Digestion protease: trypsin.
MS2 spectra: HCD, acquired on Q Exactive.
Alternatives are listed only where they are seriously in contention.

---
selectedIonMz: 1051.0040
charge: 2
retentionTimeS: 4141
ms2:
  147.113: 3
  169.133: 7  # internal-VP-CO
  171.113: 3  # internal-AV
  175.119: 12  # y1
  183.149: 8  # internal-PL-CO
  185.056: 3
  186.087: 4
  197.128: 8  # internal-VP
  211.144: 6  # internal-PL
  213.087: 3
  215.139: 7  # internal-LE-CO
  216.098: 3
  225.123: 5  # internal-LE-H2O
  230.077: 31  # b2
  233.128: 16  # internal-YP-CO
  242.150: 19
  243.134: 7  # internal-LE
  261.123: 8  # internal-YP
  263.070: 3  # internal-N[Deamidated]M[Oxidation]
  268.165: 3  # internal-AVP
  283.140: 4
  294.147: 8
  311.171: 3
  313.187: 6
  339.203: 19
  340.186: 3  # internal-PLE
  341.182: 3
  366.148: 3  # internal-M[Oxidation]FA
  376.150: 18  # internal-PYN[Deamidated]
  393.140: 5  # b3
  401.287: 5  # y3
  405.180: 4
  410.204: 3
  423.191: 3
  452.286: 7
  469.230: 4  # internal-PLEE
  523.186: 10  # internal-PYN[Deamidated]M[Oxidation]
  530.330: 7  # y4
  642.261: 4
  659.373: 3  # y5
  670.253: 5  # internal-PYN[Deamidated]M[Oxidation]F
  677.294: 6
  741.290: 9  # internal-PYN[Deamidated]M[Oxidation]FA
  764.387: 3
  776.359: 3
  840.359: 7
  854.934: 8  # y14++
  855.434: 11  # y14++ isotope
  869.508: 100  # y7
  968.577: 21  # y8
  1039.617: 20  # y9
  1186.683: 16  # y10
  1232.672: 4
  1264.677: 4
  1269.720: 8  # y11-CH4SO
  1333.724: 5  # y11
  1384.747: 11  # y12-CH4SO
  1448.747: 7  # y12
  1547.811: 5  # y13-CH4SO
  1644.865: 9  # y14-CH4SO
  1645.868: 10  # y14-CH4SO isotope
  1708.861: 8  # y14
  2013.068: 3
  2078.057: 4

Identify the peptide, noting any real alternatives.
DNYPYN[Deamidated]M[Oxidation]FAVPLEEIIR, 0.99